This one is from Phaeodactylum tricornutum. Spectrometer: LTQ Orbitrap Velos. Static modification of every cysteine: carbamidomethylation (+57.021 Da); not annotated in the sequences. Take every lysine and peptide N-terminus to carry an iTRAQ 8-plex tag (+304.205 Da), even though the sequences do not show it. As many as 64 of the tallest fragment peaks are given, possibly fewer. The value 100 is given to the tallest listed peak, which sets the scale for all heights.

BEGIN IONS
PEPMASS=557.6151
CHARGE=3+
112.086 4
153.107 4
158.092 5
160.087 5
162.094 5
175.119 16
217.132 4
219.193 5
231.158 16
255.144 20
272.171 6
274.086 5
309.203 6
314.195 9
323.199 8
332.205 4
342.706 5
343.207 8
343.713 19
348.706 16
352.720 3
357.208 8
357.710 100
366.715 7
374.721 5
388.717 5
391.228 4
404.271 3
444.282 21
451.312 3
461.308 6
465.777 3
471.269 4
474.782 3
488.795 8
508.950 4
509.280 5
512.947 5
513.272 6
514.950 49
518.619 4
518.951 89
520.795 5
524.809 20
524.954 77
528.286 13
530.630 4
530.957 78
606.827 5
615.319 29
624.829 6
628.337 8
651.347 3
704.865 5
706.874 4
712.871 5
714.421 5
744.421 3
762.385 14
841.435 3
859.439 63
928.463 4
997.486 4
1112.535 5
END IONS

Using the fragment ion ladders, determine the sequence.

Given a precursor m/z of 557.6151 and a charge of 3+, the neutral mass equals 1669.823 Da.

y ladder as read from the C-terminus, with water plus a proton (19.018) as the base:
y1 175.119: +156.101 = R
y2 272.171: +97.052 = P
y3 343.207: +71.036 = A
y4 471.269: +128.062 = Q
y5 528.286: +57.017 = G
y6 615.319: +87.033 = S
y7 762.385: +147.066 = F
y8 859.439: +97.054 = P
MH+ minus the last y ion: 811.39 = an open gap

These steps get as far as [811.39]PFSGQAPR, leaving the gaps open.

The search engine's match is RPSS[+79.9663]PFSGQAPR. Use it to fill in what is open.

[+304.2054]-RPSS[+79.9663] accounts for the 811.39 gap (calc. 811.390).
Its calculated mass is 1669.824 Da, and the precursor gives 1669.823.

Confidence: very likely
Runners-up: RPS[+79.9663]SPFSGQAPR (long shot)
Labelled peaks (first sequence): 357.710 is b4-H3PO4 2+, 524.954 is precursor-H3PO4 3+, 859.439 is y8, 615.319 is y6, 255.144 is y2-NH3, 175.119 is y1, 231.158 is b1 2+, 762.385 is y7, 528.286 is y5, 314.195 is b3-H2O 2+, 343.207 is y3, 323.199 is b3 2+, 461.308 is b1, 272.171 is y2, 714.421 is b4-H3PO4, 158.092 is y1-NH3, 1112.535 is y11-H3PO4, 112.086 is imm R-NH3, 471.269 is y4, 928.463 is y9-H3PO4, 651.347 is b10-H3PO4 2+, 841.435 is y8-H2O